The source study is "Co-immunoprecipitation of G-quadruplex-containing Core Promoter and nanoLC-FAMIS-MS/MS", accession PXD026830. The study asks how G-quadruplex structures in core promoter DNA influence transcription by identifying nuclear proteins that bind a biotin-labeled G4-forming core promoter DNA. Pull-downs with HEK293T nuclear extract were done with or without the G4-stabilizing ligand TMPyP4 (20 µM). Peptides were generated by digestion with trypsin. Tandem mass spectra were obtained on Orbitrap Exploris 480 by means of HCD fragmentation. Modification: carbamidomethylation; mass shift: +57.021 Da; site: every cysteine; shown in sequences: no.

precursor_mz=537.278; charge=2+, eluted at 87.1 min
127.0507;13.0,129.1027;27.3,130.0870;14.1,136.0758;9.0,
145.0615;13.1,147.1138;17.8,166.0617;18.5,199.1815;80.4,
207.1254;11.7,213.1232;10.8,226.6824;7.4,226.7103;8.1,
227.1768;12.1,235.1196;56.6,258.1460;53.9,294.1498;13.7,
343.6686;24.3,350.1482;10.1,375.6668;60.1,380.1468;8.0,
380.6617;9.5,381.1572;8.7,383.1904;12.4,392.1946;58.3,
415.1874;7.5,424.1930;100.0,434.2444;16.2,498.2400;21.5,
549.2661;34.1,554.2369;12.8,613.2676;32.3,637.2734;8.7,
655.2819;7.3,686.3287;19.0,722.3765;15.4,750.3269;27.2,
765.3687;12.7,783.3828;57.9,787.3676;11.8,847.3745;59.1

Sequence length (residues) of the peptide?
9 amino acid residues.

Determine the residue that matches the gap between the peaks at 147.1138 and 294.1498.
Observed difference: 147.0360. Matching residue: methionine (M) with oxidation. Residue mass: 147.0354.

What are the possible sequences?
  LIPHDFGM[Oxidation]K 99%

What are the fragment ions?
129.1027: y1-18, 130.0870: y1-17, 147.1138: y1, 199.1815: a2, 207.1254: internal PH-28, 227.1768: b2, 235.1196: internal PH, 294.1498: y2, 343.6686: y6-64^2, 350.1482: internal PHD, 375.6668: y6^2, 392.1946: y7-64^2, 415.1874: y7-18^2, 424.1930: y7^2, 434.2444: y4-64, 498.2400: y4, 549.2661: y5-64, 554.2369: internal PHDFG, 613.2676: y5, 686.3287: y6-64, 750.3269: y6, 783.3828: y7-64, 847.3745: y7

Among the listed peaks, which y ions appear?
y1, y2, y4, y5, y6 and y7.